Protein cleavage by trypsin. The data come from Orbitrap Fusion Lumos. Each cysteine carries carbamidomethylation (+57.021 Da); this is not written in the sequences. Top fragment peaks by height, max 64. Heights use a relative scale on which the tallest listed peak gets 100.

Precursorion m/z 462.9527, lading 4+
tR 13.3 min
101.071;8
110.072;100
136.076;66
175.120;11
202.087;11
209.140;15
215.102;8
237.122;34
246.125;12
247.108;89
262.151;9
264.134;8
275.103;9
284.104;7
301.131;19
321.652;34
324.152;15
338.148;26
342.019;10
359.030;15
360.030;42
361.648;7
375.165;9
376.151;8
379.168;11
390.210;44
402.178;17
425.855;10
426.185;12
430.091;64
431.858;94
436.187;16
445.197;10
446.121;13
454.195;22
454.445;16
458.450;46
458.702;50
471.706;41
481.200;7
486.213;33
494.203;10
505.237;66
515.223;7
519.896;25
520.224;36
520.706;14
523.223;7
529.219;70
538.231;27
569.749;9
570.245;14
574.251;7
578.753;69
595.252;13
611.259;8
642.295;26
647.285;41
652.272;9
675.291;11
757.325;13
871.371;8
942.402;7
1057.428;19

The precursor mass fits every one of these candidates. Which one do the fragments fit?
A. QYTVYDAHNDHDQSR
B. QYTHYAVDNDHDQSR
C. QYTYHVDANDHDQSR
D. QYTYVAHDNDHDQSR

C fits best.

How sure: 0.99
Peak assignments:
imm(H) 110.072
y11+++ 431.858
y9++ 529.219
y10++ 578.753
imm(Y) 136.076
y4 505.237
parent-NH3++++ 458.702
parent-H2O++++ 458.450
y3 390.210
y11++ 647.285
y8++ 471.706
y5++ 321.652
y12+++ 486.213
b4-H2O 538.231
b5-H2O++ 338.148
y5 642.295
y13+++ 519.896
b7++ 454.195
internal YH 301.131
y9 1057.428
internal TYH 402.178
y7++ 436.187
y9-NH3++ 520.706
y10-NH3++ 570.245
y6 757.325
b10-H2O++ 595.252
y1 175.120
y6++ 379.168
b5-H2O 675.291
b7-H2O++ 445.197
y10-H2O++ 569.749
b2-NH3 275.103
b3-H2O 375.165
y2 262.151
a1 101.071
b3-NH3 376.151
a2 264.134
y7 871.371
internal VD 215.102
internal YHVD 515.223
y14+++ 574.251
b8-NH3++ 481.200
y8 942.402